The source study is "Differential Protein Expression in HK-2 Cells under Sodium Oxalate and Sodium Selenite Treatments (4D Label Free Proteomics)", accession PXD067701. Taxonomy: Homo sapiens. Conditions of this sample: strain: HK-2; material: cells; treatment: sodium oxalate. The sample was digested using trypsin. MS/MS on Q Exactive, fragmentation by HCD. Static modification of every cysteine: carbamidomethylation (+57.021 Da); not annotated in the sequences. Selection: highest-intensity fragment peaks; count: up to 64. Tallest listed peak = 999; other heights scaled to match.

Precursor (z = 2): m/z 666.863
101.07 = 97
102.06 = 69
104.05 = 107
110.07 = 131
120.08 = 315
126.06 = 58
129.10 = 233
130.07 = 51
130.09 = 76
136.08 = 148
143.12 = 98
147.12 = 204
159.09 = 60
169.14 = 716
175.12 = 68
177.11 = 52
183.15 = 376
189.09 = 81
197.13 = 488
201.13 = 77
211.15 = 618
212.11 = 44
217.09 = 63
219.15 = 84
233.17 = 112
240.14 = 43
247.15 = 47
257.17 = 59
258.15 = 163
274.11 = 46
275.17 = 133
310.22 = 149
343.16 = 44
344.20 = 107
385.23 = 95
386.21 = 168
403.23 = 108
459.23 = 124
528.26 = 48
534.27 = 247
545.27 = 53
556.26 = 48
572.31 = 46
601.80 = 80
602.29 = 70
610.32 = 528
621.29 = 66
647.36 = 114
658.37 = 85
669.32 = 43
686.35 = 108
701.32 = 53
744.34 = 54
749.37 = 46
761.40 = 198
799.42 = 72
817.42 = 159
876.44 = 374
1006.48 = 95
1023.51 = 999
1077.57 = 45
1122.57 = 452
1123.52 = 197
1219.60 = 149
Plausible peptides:
1) LPVFDNLMQQK (high, 99%)
Mods: none; Chemical formula: C60H97N15O17S; Calculated mass: 1331.6908 Da; Matched intensity: 76%; Backbone bonds with an ion: 10 of 10; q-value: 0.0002; Protein's organism: Homo sapiens; Neutral mass: 1331.711 Da; Peptide ends: one end was not made by the enzyme; Order not shown by the fragments: none
Peak annotations:
101.07 = 97 <imm(Q)>
102.06 = 69 <?>
104.05 = 107 <imm(M)>
110.07 = 131 <?>
120.08 = 315 <imm(F)>
126.06 = 58 <?>
129.10 = 233 <y1-18>
130.07 = 51 <?>
130.09 = 76 <y1-17>
136.08 = 148 <?>
143.12 = 98 <?>
147.12 = 204 <y1>
159.09 = 60 <?>
169.14 = 716 <int PV-28>
175.12 = 68 <?>
177.11 = 52 <?>
183.15 = 376 <a2>
189.09 = 81 <?>
197.13 = 488 <int PV>
201.13 = 77 <?>
211.15 = 618 <b2>
212.11 = 44 <?>
217.09 = 63 <?>
219.15 = 84 <?>
233.17 = 112 <?>
240.14 = 43 <?>
247.15 = 47 <?>
257.17 = 59 <?>
258.15 = 163 <y2-17>
274.11 = 46 <?>
275.17 = 133 <y2>
310.22 = 149 <b3>
343.16 = 44 <int DNL>
344.20 = 107 <int PVF>
385.23 = 95 <y3-18>
386.21 = 168 <y3-17>
403.23 = 108 <y3>
459.23 = 124 <int PVFD>
528.26 = 48 <?>
534.27 = 247 <y4>
545.27 = 53 <?>
556.26 = 48 <?>
572.31 = 46 <b5>
601.80 = 80 <y10-17^2+>
602.29 = 70 <?>
610.32 = 528 <y10^2+>
621.29 = 66 <?>
647.36 = 114 <y5>
658.37 = 85 <?>
669.32 = 43 <b6-17>
686.35 = 108 <b6>
701.32 = 53 <?>
744.34 = 54 <?>
749.37 = 46 <?>
761.40 = 198 <y6>
799.42 = 72 <?>
817.42 = 159 <?>
876.44 = 374 <y7>
1006.48 = 95 <y8-17>
1023.51 = 999 <y8>
1077.57 = 45 <?>
1122.57 = 452 <y9>
1123.52 = 197 <?>
1219.60 = 149 <y10>